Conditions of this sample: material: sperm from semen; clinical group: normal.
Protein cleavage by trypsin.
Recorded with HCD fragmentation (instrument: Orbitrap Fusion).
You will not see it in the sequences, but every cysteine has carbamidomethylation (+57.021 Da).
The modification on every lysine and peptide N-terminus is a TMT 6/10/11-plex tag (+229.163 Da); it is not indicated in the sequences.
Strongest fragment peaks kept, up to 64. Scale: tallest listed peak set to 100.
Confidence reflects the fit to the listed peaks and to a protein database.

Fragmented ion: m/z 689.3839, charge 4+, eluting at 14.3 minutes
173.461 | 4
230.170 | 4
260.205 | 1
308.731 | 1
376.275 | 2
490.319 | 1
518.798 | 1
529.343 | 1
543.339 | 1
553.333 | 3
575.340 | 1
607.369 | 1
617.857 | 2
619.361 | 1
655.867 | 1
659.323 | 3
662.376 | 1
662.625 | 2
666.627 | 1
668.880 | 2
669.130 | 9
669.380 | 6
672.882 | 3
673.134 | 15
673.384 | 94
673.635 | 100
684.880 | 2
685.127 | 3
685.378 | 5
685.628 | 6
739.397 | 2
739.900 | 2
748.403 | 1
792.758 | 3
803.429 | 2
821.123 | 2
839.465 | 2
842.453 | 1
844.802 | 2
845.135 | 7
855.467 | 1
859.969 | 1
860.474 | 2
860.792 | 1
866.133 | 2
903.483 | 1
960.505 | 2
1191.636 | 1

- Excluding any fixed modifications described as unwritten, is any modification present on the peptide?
  Yes, the peptide bears oxidation on M1.

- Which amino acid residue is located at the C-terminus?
  The residue is lysine (K).

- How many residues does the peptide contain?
  The peptide is 15 residues long.

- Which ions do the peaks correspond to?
  376.275: y1 +K; 490.319: y2 +N; 619.361: y3 +E; 748.403: y4 +E; 553.333: y5++ +K; 617.857: y6++ +E; 739.397: y8++ +NE; 803.429: y9++ +Q; 859.969: y10++ +L; 903.483: y11++ +S; 960.505: y12++ +N; 518.798: b5++; 575.340: b6++ +L; 673.384: precursor-CH4SO++++; 684.880: precursor-H2O++++; 685.127: precursor-NH3++++; 230.170: cleaved tag; 673.635: precursor-CH4SO++++ 13C; 685.378: precursor-NH3++++ 13C; 685.628: precursor-NH3++++ 13C2; 739.900: y8++ 13C; 860.474: y10++ 13C

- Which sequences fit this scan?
  M[+15.9949]KTNSLQNEEKEENK
Chance of being right: 99%

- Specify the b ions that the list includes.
  b5 and b6.

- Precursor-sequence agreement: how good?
  Theoretical m/z 689.3833; mass error +0.9 ppm.

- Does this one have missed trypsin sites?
  Number missed: 2, directly after K2 and K11.

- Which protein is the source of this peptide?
  Sperm surface protein Sp17 (SPA17, Q15506), residues 137 to 151.